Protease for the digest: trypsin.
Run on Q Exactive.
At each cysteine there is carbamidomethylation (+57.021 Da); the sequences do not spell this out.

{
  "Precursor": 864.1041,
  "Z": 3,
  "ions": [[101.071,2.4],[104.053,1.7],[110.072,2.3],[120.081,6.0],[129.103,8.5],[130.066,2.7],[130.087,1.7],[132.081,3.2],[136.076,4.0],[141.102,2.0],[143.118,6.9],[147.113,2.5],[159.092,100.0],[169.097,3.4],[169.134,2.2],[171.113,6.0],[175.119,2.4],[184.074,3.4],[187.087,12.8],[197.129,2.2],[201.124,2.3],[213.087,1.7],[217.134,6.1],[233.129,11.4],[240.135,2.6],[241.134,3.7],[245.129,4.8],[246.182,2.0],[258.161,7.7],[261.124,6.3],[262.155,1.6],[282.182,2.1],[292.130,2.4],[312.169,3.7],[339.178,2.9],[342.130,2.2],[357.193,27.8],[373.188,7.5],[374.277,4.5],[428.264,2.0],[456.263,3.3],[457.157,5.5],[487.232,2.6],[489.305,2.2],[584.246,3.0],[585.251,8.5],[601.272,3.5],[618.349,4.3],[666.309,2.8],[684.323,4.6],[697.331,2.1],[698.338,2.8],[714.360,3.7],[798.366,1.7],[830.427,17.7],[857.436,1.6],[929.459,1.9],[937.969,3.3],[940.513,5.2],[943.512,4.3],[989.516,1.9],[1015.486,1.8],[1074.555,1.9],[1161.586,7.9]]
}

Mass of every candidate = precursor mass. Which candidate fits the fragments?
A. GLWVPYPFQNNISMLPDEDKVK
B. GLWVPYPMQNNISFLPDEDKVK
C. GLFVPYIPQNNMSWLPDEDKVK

GLWVPYPFQNNISMLPDEDKVK (A). Looking at matched b and y ions, we get 13 for A, 11 for B and 8 for C.

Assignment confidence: confident
Fragment annotation: [(101.071, "imm(Q)"), (104.053, "imm(M)"), (120.081, "imm(F)"), (129.103, "y1-H2O"), (130.087, "y1-NH3"), (136.076, "imm(Y)"), (143.118, "a2"), (147.113, "y1"), (159.092, "imm(W)"), (169.134, "int. VP-CO"), (171.113, "b2"), (197.129, "int. VP"), (201.124, "int. IS"), (213.087, "int. PD"), (217.134, "int. PF-CO"), (233.129, "int. PY-CO"), (245.129, "int. PF"), (246.182, "y2"), (261.124, "int. PY"), (342.130, "int. PDE"), (357.193, "b3"), (373.188, "int. PFQ"), (374.277, "y3"), (428.264, "a4"), (456.263, "b4"), (457.157, "int. PDED"), (487.232, "int. PFQN"), (489.305, "y4"), (585.251, "int. PDEDK"), (601.272, "int. PFQNN"), (618.349, "y5"), (684.323, "int. PDEDKV"), (714.360, "int. PFQNNI"), (830.427, "y7"), (929.459, "y16-NH3²⁺"), (937.969, "y16²⁺"), (943.512, "y8"), (1074.555, "y9"), (1161.586, "y10")]